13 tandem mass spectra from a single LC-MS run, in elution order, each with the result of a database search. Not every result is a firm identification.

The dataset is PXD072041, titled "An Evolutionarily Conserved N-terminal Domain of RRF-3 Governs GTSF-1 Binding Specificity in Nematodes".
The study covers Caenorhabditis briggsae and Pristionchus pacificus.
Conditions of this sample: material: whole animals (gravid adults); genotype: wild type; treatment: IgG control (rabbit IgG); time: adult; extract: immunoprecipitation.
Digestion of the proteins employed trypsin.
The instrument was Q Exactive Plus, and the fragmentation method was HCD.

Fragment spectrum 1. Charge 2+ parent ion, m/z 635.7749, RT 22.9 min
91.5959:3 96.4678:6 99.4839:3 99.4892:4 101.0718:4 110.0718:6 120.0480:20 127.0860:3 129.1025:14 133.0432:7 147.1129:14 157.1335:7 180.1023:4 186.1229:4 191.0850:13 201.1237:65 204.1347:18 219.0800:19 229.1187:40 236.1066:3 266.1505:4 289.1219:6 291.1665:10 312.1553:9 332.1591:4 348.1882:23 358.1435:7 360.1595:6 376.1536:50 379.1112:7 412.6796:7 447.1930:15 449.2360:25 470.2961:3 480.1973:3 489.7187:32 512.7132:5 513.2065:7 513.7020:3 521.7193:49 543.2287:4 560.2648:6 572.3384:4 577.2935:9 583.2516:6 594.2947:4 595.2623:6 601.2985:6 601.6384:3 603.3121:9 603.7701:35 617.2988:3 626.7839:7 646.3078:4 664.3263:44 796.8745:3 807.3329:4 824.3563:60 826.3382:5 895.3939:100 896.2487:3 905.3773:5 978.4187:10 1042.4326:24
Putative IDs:
1. DLM(ox)AC(cam)SQTGSGK (high, 99%)
Explained intensity: 77%
Assigned peaks:
  101.07 imm. Q
  129.10 y1-H2O
  133.04 imm. C(cam)
  147.11 y1
  186.12 y2-H2O
  191.09 M(ox)A-CO internal
  201.12 a2
  204.13 y2
  219.08 M(ox)A internal
  229.12 b2
  291.17 y3
  312.16 b3-CH4SO
  348.19 y4
  358.14 b3-H2O
  376.15 b3
  379.11 M(ox)AC(cam) internal
  412.68 y8 2+
  447.19 b4
  449.24 y5
  489.72 y10-CH4SO 2+
  512.71 y10-H2O 2+
  513.21 y10-NH3 2+
  521.72 y10 2+
  560.26 y6-NH3
  577.29 y6
  664.33 y7
  807.33 y8-NH3
  824.36 y8
  895.39 y9
  1042.43 y10

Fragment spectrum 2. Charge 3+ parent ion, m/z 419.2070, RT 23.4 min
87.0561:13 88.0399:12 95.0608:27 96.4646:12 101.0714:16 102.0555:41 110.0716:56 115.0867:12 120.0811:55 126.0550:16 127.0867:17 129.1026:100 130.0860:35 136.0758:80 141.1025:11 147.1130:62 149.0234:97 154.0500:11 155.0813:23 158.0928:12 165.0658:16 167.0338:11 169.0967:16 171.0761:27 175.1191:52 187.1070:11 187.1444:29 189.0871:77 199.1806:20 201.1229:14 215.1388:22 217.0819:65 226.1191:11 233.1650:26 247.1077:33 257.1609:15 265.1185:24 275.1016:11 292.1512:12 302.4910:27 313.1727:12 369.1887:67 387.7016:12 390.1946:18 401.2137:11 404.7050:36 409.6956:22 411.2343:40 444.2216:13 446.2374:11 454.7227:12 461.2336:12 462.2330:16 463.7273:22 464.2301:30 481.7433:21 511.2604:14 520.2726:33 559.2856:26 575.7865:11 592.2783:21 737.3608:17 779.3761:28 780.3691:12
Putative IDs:
1. SELFTEQHHK (low, 50%)
Assigned peaks:
  101.07 imm. Q
  102.06 imm. E
  110.07 imm. H
  120.08 imm. F
  129.10 y1-H2O
  130.09 y1-NH3
  147.11 y1
  189.09 a2
  217.08 b2
  390.19 y6 2+
  454.72 y7-H2O 2+
  463.73 y7 2+
  511.26 y8-H2O 2+
  520.27 y8 2+
  575.79 y9-H2O 2+
  779.38 y6

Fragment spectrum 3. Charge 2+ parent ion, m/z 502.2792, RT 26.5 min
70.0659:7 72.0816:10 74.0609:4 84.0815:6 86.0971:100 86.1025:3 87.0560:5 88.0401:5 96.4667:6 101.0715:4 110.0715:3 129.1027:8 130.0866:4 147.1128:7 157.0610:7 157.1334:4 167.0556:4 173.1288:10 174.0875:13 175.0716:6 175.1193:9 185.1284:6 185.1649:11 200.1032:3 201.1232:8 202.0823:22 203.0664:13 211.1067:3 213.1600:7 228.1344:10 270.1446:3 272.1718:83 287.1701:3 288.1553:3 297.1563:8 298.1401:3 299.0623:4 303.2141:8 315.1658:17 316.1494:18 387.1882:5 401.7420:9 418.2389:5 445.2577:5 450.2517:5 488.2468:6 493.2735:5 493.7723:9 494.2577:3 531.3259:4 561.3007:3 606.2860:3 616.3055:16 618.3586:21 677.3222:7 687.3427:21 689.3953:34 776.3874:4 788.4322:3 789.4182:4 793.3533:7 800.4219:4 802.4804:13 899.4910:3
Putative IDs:
1. NSLASIDRK (high, 99%)
Explained intensity: 52% | Protein: V-type proton ATPase subunit C (WBGene00272378, A0A454XVT8)
Assigned peaks:
  84.08 imm. K-NH3
  86.10 imm. L/I
  87.06 a1
  88.04 imm. D
  129.10 y1-H2O
  130.09 y1-NH3
  147.11 y1
  157.13 LA-CO internal
  173.13 SL-CO internal
  174.09 a2
  185.13 LA internal
  201.12 SL internal
  202.08 b2
  287.17 a3
  297.16 b3-H2O
  298.14 b3-NH3
  303.21 y2
  315.17 b3
  401.74 y7 2+
  418.24 y3
  445.26 y8 2+
  493.27 precursor-H2O 2+
  493.77 precursor-NH3 2+
  531.33 y4
  618.36 y5
  689.40 y6
  802.48 y7
Likely interfering peptide: SDLAQTDPR [z=2] - y1 175.12, b2 203.07, y2 272.17, b3 316.15, b4 387.19, y4 488.25, y5 616.31, y6 687.34, y7 800.42

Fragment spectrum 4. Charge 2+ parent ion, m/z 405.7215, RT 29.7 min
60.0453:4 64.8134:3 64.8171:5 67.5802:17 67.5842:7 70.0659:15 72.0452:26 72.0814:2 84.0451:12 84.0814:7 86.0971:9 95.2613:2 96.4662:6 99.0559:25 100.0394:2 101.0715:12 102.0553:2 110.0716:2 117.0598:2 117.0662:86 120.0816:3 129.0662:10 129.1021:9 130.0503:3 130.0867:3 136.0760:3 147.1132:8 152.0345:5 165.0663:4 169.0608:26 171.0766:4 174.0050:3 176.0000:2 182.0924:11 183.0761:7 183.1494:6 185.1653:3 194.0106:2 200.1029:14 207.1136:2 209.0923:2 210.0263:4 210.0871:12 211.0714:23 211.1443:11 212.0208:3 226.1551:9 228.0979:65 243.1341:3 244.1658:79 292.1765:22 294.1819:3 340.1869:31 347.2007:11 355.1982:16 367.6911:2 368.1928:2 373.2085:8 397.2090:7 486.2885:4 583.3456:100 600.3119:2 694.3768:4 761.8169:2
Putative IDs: unidentified

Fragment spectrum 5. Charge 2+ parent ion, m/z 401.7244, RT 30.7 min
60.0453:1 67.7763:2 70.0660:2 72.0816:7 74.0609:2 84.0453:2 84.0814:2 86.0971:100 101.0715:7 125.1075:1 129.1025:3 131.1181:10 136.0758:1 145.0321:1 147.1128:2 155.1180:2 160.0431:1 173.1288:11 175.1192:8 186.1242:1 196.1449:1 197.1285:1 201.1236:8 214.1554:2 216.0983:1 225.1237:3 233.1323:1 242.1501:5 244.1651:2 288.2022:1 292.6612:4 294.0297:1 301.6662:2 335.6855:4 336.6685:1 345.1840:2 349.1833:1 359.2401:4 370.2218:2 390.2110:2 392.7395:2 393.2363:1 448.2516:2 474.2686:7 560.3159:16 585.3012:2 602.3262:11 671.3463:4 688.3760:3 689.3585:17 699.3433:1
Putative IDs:
1. LSQDALR (fairly high, 95%)
Explained intensity: 68% | Protein: T-complex protein 1 subunit beta (WBGene00112286, A0A2A6B8V0)
Assigned peaks:
  60.05 imm. S
  84.05 imm. Q-NH3
  86.10 imm. L/I
  101.07 imm. Q
  173.13 a2
  175.12 y1
  201.12 b2
  216.10 SQ internal
  288.20 y2
  292.66 y5-H2O 2+
  301.67 y5 2+
  336.67 y6-NH3 2+
  345.18 y6 2+
  359.24 y3
  474.27 y4
  585.30 y5-NH3
  602.33 y5
  671.35 y6-H2O
  689.36 y6

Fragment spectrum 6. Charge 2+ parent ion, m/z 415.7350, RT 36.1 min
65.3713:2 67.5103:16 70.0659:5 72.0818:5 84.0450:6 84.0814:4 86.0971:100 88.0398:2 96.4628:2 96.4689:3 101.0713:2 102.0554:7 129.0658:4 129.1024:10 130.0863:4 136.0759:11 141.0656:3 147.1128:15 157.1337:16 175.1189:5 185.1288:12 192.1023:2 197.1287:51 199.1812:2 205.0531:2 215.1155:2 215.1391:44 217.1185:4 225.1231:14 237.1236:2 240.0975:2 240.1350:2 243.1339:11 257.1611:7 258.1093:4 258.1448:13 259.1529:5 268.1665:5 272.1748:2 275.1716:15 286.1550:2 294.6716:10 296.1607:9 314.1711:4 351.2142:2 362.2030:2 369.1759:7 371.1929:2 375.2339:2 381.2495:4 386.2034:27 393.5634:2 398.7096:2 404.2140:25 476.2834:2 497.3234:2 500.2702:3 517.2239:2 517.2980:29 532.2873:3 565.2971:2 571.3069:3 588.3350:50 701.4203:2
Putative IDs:
1. ELALEQK (fairly high, 95%)
Explained intensity: 74% | Protein: Lam-2 (WBGene00276112, A0A2A6CR85)
Assigned peaks:
  84.05 imm. E-H2O
  84.08 imm. K-NH3
  86.10 imm. L/I
  101.07 imm. Q
  102.06 a1
  129.10 y1-H2O
  130.09 y1-NH3
  147.11 y1
  157.13 LA-CO internal
  185.13 LA internal
  215.14 a2
  225.12 b2-H2O
  240.10 EQ-H2O internal
  243.13 b2
  257.16 y2-H2O
  258.11 EQ internal
  258.14 y2-NH3
  259.15 y4 2+
  275.17 y2
  286.16 y5-NH3 2+
  294.67 y5 2+
  296.16 b3-H2O
  314.17 b3
  351.21 y6 2+
  371.19 LEQ internal
  386.20 y3-H2O
  404.21 y3
  500.27 y4-NH3
  517.30 y4
  571.31 y5-NH3
  588.34 y5
  701.42 y6

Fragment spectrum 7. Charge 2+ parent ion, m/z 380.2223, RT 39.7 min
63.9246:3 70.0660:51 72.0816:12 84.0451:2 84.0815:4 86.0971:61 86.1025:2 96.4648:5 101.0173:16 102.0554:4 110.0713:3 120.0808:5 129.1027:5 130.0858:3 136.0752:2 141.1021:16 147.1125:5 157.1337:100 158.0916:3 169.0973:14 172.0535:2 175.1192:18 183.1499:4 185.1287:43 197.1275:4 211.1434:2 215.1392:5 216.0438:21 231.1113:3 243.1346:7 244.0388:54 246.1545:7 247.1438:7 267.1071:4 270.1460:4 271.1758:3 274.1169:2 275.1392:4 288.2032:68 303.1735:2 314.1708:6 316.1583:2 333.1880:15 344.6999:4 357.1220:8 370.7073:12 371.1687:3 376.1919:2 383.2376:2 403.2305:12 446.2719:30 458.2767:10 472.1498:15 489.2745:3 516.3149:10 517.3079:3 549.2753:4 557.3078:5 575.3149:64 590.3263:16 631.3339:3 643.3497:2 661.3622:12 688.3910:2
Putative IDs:
1. ALELSAR (fairly high, 95%)
Explained intensity: 46% | Protein: peptidylprolyl isomerase (WBGene00091626, A0A2A6C101)
Assigned peaks:
  84.05 imm. E-H2O
  86.10 imm. L/I
  102.06 imm. E
  157.13 a2
  158.09 y1-NH3
  175.12 y1
  185.13 b2
  215.14 LE-CO internal
  243.13 LE internal
  246.15 y2
  314.17 b3
  316.16 y3-NH3
  333.19 y3
  344.70 y6 2+
  446.27 y4
  557.31 y5-H2O
  575.31 y5
  688.39 y6

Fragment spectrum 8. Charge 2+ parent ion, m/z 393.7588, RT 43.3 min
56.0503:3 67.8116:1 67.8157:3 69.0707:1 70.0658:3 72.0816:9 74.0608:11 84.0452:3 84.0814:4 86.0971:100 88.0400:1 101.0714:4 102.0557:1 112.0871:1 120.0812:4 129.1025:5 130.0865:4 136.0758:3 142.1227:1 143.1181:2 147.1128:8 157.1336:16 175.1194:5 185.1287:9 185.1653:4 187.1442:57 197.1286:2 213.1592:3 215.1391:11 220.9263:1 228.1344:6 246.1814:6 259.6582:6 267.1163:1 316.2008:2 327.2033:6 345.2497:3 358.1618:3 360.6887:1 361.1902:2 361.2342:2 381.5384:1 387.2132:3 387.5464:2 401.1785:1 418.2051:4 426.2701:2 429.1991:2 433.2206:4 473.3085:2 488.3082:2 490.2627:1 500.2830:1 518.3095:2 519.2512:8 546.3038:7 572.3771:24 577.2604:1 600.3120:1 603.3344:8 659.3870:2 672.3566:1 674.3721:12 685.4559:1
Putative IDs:
1. TIVQVVK (fairly high, 95%)
Explained intensity: 66% | Protein: glucuronosyltransferase (WBGene00095609, A0A2A6BWT9)
Assigned peaks:
  72.08 imm. V
  74.06 a1
  84.05 imm. Q-NH3
  84.08 imm. K-NH3
  86.10 imm. L/I
  101.07 imm. Q
  129.10 y1-H2O
  130.09 y1-NH3
  147.11 y1
  185.17 IV-CO internal
  187.14 a2
  197.13 b2-H2O
  213.16 IV internal
  215.14 b2
  228.13 VQ internal
  246.18 y2
  327.20 VQV internal
  345.25 y3
  426.27 VQVV internal
  473.31 y4
  572.38 y5
  685.46 y6

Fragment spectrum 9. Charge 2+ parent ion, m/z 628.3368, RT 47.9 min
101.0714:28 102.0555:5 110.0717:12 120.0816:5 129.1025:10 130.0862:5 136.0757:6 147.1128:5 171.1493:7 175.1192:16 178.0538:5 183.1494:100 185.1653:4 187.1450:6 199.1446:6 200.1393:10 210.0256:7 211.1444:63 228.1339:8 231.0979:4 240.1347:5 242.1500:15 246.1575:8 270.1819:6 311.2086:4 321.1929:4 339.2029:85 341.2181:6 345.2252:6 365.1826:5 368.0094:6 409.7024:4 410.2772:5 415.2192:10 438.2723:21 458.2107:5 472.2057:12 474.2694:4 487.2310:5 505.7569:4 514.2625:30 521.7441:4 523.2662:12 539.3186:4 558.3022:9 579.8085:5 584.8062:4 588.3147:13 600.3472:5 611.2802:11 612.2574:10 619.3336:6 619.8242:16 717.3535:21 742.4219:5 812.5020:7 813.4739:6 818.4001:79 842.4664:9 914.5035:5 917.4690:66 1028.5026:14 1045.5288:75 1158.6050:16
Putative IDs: no peptide assigned

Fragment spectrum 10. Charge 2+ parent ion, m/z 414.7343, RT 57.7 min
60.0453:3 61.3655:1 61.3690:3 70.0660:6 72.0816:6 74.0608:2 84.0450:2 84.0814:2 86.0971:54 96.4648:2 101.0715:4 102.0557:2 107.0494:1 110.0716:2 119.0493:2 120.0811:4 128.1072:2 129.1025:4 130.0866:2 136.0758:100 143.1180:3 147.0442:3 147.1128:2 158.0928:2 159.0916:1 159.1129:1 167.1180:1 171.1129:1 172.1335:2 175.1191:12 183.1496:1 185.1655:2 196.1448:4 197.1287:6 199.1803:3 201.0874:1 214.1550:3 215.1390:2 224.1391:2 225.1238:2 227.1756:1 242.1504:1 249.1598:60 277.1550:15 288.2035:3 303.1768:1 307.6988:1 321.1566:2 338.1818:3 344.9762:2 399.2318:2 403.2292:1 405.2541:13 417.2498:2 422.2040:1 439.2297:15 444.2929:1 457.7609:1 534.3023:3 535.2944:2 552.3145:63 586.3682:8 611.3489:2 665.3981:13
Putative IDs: no confident match

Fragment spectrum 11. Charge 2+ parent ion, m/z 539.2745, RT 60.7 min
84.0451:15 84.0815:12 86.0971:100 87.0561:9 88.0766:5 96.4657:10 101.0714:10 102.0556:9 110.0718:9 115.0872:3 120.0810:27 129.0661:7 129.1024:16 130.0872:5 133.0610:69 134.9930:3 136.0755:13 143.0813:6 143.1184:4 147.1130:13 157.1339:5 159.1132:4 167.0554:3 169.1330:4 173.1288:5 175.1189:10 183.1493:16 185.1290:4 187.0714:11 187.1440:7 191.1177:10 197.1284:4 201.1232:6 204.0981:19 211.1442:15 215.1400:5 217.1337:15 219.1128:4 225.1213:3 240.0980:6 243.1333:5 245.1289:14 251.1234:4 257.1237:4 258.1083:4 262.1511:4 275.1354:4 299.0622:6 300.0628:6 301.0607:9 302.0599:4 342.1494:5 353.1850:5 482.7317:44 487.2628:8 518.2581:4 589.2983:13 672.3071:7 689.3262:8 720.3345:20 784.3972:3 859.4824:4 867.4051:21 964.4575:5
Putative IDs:
1. LPFMADQQK (fairly high, 95%)
Explained intensity: 53%
Assigned peaks:
  84.05 imm. Q-NH3
  84.08 imm. K-NH3
  86.10 imm. L/I
  101.07 imm. Q
  120.08 imm. F
  129.10 y1-H2O
  130.09 y1-NH3
  147.11 y1
  183.15 a2
  187.07 AD internal
  211.14 b2
  217.13 PF-CO internal
  245.13 PF internal
  257.12 QQ internal
  482.73 y8 2+
  518.26 y4
  589.30 y5
  720.33 y6
  867.41 y7
  964.46 y8

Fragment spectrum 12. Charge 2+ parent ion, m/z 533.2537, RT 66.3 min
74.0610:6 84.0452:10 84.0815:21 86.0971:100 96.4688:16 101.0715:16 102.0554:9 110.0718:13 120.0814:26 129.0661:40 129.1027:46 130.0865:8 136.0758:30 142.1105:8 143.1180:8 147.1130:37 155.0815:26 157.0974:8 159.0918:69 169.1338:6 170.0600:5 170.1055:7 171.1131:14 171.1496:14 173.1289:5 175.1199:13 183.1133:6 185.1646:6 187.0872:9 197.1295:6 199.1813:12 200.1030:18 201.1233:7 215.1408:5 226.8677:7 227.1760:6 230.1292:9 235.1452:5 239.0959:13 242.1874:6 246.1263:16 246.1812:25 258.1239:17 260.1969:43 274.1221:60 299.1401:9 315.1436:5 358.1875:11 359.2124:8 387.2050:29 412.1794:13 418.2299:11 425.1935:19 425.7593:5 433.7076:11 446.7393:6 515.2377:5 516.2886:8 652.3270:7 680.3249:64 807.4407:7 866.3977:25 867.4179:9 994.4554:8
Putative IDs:
1. AGAWFDGDVK (fairly high, 90%)
Explained intensity: 43% | Protein: Carbohydrate-binding protein (WBGene00109749, A0A2A6B4T7)
Assigned peaks:
  84.08 imm. K-NH3
  101.07 a2
  120.08 imm. F
  129.07 b2
  129.10 y1-H2O
  130.09 y1-NH3
  147.11 y1
  159.09 imm. W
  200.10 b3
  246.18 y2
  258.12 y5-H2O 2+
  315.14 GAW internal
  418.23 y4
  425.19 y7-NH3 2+
  433.71 y7 2+
  515.24 b5-H2O
  680.32 y6
  866.40 y7
  994.46 y9

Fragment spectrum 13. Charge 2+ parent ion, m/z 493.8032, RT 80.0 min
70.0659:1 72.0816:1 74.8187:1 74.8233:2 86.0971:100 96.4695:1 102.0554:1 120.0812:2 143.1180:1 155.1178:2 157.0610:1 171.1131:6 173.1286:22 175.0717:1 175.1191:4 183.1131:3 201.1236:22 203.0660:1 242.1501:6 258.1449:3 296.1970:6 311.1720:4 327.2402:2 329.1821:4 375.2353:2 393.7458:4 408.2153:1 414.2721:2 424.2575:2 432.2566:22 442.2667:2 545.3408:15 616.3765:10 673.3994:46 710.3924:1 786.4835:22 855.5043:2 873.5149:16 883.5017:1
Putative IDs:
1. LSLGALGSIR (high, 99%)
Explained intensity: 93% | Protein: Peptidase (WBGene00116896, A0A2A6D0E2)
Assigned peaks:
  86.10 imm. L/I
  143.12 LG-CO internal
  171.11 LG internal
  173.13 a2
  175.12 y1
  183.11 b2-H2O
  201.12 b2
  242.15 LGA internal
  258.14 SLG internal
  296.20 b3-H2O
  329.18 SLGA internal
  375.24 y3
  393.75 y8 2+
  414.27 a5
  424.26 b5-H2O
  432.26 y4
  442.27 b5
  545.34 y5
  616.38 y6
  673.40 y7
  786.48 y8
  855.50 y9-H2O
  873.51 y9